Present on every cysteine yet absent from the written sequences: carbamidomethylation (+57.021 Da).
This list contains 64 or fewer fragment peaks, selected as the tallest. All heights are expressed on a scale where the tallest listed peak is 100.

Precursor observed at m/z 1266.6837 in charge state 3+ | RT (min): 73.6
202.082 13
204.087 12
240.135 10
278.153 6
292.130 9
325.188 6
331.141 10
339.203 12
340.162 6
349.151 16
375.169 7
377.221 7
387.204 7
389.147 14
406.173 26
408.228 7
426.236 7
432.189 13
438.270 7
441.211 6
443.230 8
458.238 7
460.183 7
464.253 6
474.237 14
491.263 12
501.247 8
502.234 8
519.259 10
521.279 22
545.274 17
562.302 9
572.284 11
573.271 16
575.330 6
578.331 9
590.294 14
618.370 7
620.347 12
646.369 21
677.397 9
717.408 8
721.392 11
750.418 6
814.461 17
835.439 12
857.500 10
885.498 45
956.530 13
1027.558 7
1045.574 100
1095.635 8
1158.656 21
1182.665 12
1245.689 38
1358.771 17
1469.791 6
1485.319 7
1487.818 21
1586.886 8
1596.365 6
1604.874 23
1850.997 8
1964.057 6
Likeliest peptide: NSFGLAPAAPLQVHAPLSPNQTVEISLPLNTVGSVMK
Conf.: almost certain, 99%
Next best: n/a
Precursor error: +2.8 ppm
Share of listed intensity explained: 72%
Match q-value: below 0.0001
Protein match: AP complex subunit beta (AP1B1, A0A6J2BRX2)
Position in protein: 769-805
Organism: Zalophus californianus
Neutral mass: 3797.029 Da
Order taken from the database: N1-S2, P7-A9, P10-T22, P28-L29, M36-K37
Explained peaks: 278.153 -> y2; 377.221 -> y3; 464.253 -> y4; 521.279 -> y5; 620.347 -> y6; 721.392 -> y7; 835.439 -> y8; 1045.574 -> y10; 1158.656 -> y11; 1245.689 -> y12; 1358.771 -> y13; 1487.818 -> y14; 1586.886 -> y15; 1485.319 -> y28^2; 1604.874 -> y31^2; 202.082 -> b2; 349.151 -> b3; 406.173 -> b4; 519.259 -> b5; 590.294 -> b6; 1027.558 -> y10-H2O; 1596.365 -> y31-NH3^2; 331.141 -> b3-H2O; 389.147 -> b4-NH3; 501.247 -> b5-H2O; 502.234 -> b5-NH3; 572.284 -> b6-H2O; 573.271 -> b6-NH3; 1850.997 -> b19-H2O; 491.263 -> a5; 562.302 -> a6; 240.135 -> internal APA; 292.130 -> internal SFG; 325.188 -> internal PLN; 339.203 -> internal PLQ; 340.162 -> internal PNQ; 375.169 -> internal GSVM; 426.236 -> internal PLNT; 438.270 -> internal PLQV; 441.211 -> internal PNQT; 575.330 -> internal PLQVH; 578.331 -> internal PAAPLQ; 646.369 -> internal PLQVHA

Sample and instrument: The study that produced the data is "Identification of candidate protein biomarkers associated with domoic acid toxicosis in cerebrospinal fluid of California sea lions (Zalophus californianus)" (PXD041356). Material from Zalophus californianus was analysed. Proteomics of cerebrospinal fluid from stranded California sea lions to find candidate biomarkers of domoic acid toxicosis. Animals were grouped as acute toxicosis (n=8), chronic toxicosis (n=19) or no toxicosis (n=13), with 40 post-mortem CSF samples analysed label-free. Experimental condition: material: cerebrospinal fluid; setting: stranded animals in rehabilitation, collected post-mortem. The peptides come from proteins digested with trypsin. Spectrometer: Orbitrap Fusion Lumos.